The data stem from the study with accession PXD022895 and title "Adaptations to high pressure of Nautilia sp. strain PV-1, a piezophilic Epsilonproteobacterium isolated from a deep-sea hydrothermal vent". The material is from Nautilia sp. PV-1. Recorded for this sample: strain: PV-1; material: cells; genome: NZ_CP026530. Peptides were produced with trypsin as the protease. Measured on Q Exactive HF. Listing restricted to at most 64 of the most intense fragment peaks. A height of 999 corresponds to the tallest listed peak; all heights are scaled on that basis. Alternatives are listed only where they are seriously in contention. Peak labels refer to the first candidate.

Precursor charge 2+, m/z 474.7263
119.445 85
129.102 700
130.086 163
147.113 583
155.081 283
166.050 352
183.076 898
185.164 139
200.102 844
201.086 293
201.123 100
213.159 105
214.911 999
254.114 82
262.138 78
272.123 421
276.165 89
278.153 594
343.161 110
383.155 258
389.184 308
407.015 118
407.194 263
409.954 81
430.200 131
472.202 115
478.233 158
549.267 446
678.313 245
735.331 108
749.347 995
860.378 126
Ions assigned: 147.11 [y1] | 278.15 [y2] | 407.19 [y3] | 478.23 [y4] | 549.27 [y5] | 678.31 [y6] | 749.35 [y7] | 200.10 [b2] | 129.10 [y1-H2O] | 130.09 [y1-NH3] | 389.18 [y3-H2O] | 860.38 [y8-NH3] | 430.20 [y8-H2O++] | 183.08 [b2-NH3] | 254.11 [b3-NH3] | 383.16 [b4-NH3] | 201.09 [internal-AE] | 272.12 [internal-AEA] | 343.16 [internal-AEAA]
What it could be:
1) AQAEAAEMK 0.99
Modified residues: none
Molecular formula: C38H65N11O15S
Theoretical neutral mass: 947.4382 Da
Share of listed intensity explained: 74%
Bonds covered: 7 of 8
Source protein: ATP synthase subunit b (atpF, B9L7Y2)
Order taken from the database: A1-Q2